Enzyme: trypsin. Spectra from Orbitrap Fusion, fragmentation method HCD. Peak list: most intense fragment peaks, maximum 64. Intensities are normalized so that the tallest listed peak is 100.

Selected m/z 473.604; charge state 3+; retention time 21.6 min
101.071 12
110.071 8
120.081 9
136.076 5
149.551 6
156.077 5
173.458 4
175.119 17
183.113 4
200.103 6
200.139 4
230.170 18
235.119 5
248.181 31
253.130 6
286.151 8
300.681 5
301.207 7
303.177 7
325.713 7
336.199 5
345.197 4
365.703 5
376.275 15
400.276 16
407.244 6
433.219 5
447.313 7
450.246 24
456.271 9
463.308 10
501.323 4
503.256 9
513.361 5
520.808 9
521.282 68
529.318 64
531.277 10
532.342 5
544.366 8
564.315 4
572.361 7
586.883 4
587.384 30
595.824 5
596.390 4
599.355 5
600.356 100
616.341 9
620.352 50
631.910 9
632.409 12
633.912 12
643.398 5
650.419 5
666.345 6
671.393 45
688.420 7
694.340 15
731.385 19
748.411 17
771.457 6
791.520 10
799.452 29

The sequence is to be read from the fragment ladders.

Precursor (3+) at m/z 473.604: neutral mass 1417.790 Da.

The y series goes from the C-terminus, and its starting value is water plus a proton (19.018):
y1 175.119: +156.101 = R
y2 303.177: +128.058 = Q
y3 450.246: +147.069 = F
y4 521.282: +71.036 = A
y5 620.352: +99.070 = V
y6 748.411: +128.059 = Q
MH+ minus the last y ion: 670.39 = residues left unassigned

From the N-terminus, the b series, with one proton (1.007) as its origin:
b1 301.207: +300.200 = A with the terminal +229.16
b2 400.276: +99.069 = V
b3 529.318: +129.042 = E
b4 600.356: +71.038 = A
b5 671.393: +71.037 = A
b6 799.452: +128.059 = Q

Result: [TMT6plex]-AVEAAQVAFQR, 1417.788 Da (calculated).

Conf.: near certain
Annotation: 175.12 y1; 303.18 y2; 450.25 y3; 521.28 y4; 620.35 y5; 748.41 y6; 301.21 b1; 400.28 b2; 529.32 b3; 600.36 b4; 671.39 b5; 799.45 b6; 286.15 y2-NH3; 433.22 y3-NH3; 731.39 y6-NH3; 501.32 a3; 572.36 a4; 643.40 a5; 771.46 a6; 200.10 int. AQ; 101.07 imm(Q); 120.08 imm(F); 230.17 tag ion